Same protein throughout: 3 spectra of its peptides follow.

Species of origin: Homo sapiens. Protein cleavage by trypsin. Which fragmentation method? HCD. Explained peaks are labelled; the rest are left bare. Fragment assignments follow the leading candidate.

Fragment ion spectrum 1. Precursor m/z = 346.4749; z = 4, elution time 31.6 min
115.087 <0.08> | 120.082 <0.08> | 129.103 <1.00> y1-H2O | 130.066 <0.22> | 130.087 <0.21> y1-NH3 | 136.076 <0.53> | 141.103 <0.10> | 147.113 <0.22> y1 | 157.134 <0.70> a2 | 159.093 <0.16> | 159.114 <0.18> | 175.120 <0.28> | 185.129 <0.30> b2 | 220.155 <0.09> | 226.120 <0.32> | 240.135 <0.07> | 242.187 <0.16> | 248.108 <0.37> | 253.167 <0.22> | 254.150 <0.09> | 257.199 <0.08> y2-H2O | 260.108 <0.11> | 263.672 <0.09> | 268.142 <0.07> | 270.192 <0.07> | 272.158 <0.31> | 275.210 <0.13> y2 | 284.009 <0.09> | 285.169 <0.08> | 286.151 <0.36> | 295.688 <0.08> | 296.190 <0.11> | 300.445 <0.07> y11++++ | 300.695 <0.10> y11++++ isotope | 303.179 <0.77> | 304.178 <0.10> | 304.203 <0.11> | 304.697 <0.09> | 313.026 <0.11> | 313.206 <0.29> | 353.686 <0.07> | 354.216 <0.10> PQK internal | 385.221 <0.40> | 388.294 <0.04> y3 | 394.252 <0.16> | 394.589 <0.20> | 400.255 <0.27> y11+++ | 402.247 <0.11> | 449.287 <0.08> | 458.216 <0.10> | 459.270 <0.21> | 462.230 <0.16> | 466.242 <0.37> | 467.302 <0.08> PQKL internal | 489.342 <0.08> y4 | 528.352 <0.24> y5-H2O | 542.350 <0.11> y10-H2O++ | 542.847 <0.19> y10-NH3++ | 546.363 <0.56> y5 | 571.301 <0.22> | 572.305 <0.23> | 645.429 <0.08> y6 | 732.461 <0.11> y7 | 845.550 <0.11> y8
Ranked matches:
1. LAPQKLSVGTLKK [very strong]

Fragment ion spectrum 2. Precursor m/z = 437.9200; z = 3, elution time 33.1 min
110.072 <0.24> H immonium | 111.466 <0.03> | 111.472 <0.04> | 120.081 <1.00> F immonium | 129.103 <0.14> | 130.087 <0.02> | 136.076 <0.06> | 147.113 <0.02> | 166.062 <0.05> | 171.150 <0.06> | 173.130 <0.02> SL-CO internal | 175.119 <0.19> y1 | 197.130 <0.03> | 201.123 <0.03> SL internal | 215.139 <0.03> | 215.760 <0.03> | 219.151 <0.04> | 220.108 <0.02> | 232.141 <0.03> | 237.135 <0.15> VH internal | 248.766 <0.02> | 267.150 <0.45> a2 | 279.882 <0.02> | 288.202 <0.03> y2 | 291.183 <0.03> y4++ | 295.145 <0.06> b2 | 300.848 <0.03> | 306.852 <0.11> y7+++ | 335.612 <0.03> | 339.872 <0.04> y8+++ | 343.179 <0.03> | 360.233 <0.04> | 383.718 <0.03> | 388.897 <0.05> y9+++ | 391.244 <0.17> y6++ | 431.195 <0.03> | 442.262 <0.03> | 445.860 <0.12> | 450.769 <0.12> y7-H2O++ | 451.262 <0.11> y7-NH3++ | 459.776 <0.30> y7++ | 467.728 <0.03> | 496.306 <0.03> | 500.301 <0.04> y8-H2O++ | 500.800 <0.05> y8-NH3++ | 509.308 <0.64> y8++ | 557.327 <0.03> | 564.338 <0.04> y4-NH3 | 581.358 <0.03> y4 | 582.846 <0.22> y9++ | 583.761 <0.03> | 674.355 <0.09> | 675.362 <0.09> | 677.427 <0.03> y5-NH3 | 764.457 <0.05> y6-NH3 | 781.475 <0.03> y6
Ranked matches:
1. FFVHSLHRLR [very strong]

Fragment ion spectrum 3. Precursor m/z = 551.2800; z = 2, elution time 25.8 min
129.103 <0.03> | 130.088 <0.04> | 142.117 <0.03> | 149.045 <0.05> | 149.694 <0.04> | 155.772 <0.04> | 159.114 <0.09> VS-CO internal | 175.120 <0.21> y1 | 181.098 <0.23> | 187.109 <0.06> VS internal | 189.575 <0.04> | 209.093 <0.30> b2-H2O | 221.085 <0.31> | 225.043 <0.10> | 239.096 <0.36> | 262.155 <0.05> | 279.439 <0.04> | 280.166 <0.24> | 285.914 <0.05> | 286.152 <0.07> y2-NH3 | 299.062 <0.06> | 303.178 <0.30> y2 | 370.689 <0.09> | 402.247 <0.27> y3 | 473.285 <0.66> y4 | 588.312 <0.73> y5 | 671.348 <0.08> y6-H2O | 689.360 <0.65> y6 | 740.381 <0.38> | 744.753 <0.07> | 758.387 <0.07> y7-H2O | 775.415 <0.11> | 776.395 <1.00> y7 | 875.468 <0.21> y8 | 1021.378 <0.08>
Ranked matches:
1. EPVSTN[Deamidated]AVQR [very strong]

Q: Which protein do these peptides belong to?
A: Pseudouridylate synthase RPUSD4, mitochondrial (RPUSD4, Q96CM3).

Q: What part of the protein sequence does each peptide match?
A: EPVSTNAVQR (62-71), LAPQKLSVGTLKK (295-307), FFVHSLHRLR (348-357).

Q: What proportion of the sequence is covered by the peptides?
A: 33/377 residues (9%).